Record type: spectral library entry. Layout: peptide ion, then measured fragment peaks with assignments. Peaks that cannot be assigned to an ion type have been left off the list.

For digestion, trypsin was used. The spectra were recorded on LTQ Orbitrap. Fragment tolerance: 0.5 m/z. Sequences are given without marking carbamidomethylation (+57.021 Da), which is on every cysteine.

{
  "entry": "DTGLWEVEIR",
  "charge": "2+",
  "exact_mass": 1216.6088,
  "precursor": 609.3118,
  "peaks": {"1044.40": [6, "b9 iso1"], "1043.33": [11, "b9"], "1026.39": [3, "b9-H2O iso1"], "1025.36": [4, "b9-H2O"], "1002.71": [7, "y8 iso1"], "1001.63": [16, "y8"], "944.56": [3, "y7"], "931.39": [4, "b8 iso1"], "930.29": [12, "b8"], "912.34": [2, "b8-H2O"], "832.55": [42, "y6 iso1"], "831.55": [100, "y6"], "802.35": [10, "b7 iso1"], "801.31": [17, "b7"], "783.31": [7, "b7-H2O"], "703.34": [5, "b6 iso1"], "702.26": [12, "b6"], "684.34": [3, "b6-H2O"], "646.54": [10, "y5 iso1"], "645.42": [51, "y5"], "600.56": [21, "precursor-H2O++"], "574.38": [8, "b5 iso1"], "573.30": [27, "b5"], "555.34": [7, "b5-H2O"], "517.40": [5, "y4 iso1"], "516.35": [25, "y4"], "418.43": [4, "y3 iso1"], "417.26": [25, "y3"], "388.18": [4, "b4 iso1"], "387.13": [28, "b4"], "369.15": [2, "b4-H2O"], "359.18": [11, "a4"], "288.24": [14, "y2"], "273.96": [12, "b3"], "256.05": [12, "b3-H2O"], "217.18": [4, "b2"]}
}
Conf.: near certain

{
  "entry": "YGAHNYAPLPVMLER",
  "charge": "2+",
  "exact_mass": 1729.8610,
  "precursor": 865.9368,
  "peaks": {"1314.36": [5, "b12"], "1303.38": [14, "y11 iso1"], "1302.39": [23, "y11"], "1189.44": [20, "y10 iso1"], "1188.40": [25, "y10"], "1026.44": [32, "y9 iso1"], "1025.41": [63, "y9"], "988.34": [8, "b9 iso1"], "987.30": [15, "b9"], "970.35": [5, "b9-NH3"], "955.43": [37, "y8 iso1"], "954.45": [100, "y8"], "856.85": [36, "precursor-H2O++"], "784.53": [5, "y14++"], "778.26": [29, "b7 iso1"], "777.25": [75, "b7"], "761.08": [9, "b7-NH3 iso1"], "760.14": [23, "b7-NH3"], "759.11": [14, "b7-H2O"], "745.29": [8, "y6 iso1"], "744.25": [28, "y6"], "720.31": [21, "y12++"], "707.26": [13, "b6 iso1"], "706.31": [39, "b6"], "690.24": [6, "b6-NH3 iso1"], "689.22": [12, "b6-NH3"], "678.22": [5, "a6"], "548.33": [6, "y4"], "543.13": [18, "b5"], "526.29": [5, "b5-NH3"], "429.02": [10, "b4"]}
}
Conf.: near certain

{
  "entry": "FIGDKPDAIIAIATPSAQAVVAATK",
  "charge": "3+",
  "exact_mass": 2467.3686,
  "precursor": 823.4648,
  "peaks": {"1214.51": [6, "y13"], "1144.44": [10, "y12 iso1"], "1143.45": [18, "y12"], "1141.32": [8, "b11"], "1111.06": [12, "b23++"], "1075.58": [13, "b22++"], "1043.34": [24, "y11 iso1"], "1042.33": [69, "y11"], "1040.52": [16, "b21++"], "957.33": [6, "b9"], "945.38": [9, "y10"], "940.79": [6, "b19++"], "753.42": [11, "b15-H2O++"], "713.93": [100, "b14++"], "663.10": [21, "b13++"], "627.87": [14, "b12++"], "598.72": [12, "y13-H2O++"], "390.23": [6, "y4"]}
}
Conf.: near certain

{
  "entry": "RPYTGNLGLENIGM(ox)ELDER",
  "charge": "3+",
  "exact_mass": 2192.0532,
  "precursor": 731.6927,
  "peaks": {"1093.54": [5, "y9 iso1"], "1092.60": [9, "y9"], "1010.23": [15, "b18++ or y18-H2O++"], "972.63": [4, "b9"], "945.44": [15, "b17++"], "888.07": [28, "b16++"], "866.44": [27, "y7 iso1"], "865.44": [66, "y7"], "859.47": [4, "b8"], "847.47": [6, "y7-H2O"], "808.49": [6, "y6"], "767.05": [8, "b14++"], "693.61": [7, "b13++"], "667.91": [4, "y11++"], "665.14": [100, "b12++"], "661.42": [8, "y5"], "608.37": [8, "b11++"], "551.51": [9, "b10++"], "546.98": [7, "y9++"], "532.50": [5, "y4"], "419.33": [12, "y3"], "304.22": [12, "y2"]}
}
Conf.: near certain

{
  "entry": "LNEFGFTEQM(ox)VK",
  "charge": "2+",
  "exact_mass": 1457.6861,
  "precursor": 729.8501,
  "peaks": {"1313.69": [12, "b11 iso1"], "1312.51": [15, "b11"], "1232.48": [20, "y10 iso1"], "1231.46": [28, "y10"], "1103.47": [31, "y9 iso1"], "1102.45": [59, "y9"], "956.51": [54, "y8 iso1"], "955.40": [100, "y8"], "898.32": [28, "y7"], "791.48": [16, "b7-H2O"], "752.43": [30, "y6 iso1"], "751.40": [75, "y6"], "708.50": [32, "b6"], "692.47": [10, "b6-NH3 iso1"], "691.36": [23, "b6-NH3"], "651.44": [10, "y5 iso1"], "650.33": [33, "y5"], "521.49": [25, "y4"], "504.30": [25, "b4"], "357.29": [12, "b3"]}
}
Conf.: near certain

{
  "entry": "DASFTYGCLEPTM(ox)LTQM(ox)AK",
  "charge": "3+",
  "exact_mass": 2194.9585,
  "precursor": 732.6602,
  "peaks": {"1145.36": [13, "b10 iso1"], "1144.31": [41, "b10"], "1052.56": [16, "y9"], "1025.34": [15, "b18++"], "1015.35": [14, "b9"], "1005.66": [10, "y17++"], "962.21": [22, "y16++"], "888.35": [35, "y15++"], "838.20": [44, "y14++"], "801.75": [15, "b14++"], "756.33": [19, "y13++"], "707.48": [13, "y6"], "686.20": [10, "b6 iso1"], "685.16": [25, "b6"], "667.25": [13, "b6-H2O"], "647.79": [9, "y11++"], "594.46": [10, "y5"], "591.35": [22, "y10++"], "527.02": [100, "y9++"], "522.24": [14, "b5"], "493.33": [7, "y4"], "403.03": [8, "b4-H2O"]}
}
Conf.: near certain